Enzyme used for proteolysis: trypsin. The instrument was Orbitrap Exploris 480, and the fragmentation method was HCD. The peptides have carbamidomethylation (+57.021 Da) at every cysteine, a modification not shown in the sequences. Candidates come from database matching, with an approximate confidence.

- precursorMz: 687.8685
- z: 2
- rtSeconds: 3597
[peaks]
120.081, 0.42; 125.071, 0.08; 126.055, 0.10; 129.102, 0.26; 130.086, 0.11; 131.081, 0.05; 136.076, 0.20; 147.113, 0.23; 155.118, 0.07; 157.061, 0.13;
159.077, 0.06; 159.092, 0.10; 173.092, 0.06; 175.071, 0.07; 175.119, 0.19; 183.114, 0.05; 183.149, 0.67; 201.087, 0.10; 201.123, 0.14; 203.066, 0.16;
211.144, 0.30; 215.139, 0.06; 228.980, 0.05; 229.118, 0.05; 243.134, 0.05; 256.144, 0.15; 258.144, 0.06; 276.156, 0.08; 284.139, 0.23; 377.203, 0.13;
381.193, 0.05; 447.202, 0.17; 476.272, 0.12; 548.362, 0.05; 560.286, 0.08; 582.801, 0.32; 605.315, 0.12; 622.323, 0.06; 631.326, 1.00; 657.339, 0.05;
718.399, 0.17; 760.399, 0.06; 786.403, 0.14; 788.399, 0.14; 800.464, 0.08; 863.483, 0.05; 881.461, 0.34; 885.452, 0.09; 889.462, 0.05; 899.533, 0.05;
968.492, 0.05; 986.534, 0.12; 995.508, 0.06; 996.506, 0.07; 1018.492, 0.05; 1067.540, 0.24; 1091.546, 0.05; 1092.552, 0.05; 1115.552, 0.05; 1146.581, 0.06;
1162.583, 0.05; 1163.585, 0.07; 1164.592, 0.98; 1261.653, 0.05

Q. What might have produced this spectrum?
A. LPPWYLEVTEK
Confidence: almost certain, 99%

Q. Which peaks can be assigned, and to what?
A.
129.102  y1-H2O
130.086  y1-NH3
136.076  Imm-Y
147.113  y1
159.092  Imm-W
183.114  internal VT-H2O
183.149  a2
201.123  internal VT
211.144  b2
215.139  internal LE-CO
229.118  internal EV
243.134  internal LE
256.144  internal PW-CO
258.144  y2-H2O
276.156  y2
284.139  internal PW
377.203  y3
381.193  internal PPW
447.202  internal PWY
476.272  y4
560.286  internal PWYL
582.801  y9++
605.315  y5
622.323  y10-H2O++
631.326  y10++
657.339  b5
718.399  y6
788.399  internal PWYLEV
881.461  y7
1067.540  y8
1146.581  y9-H2O
1164.592  y9
1261.653  y10

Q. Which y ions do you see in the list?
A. y1, y2, y3, y4, y5, y6, y7, y8, y9 and y10.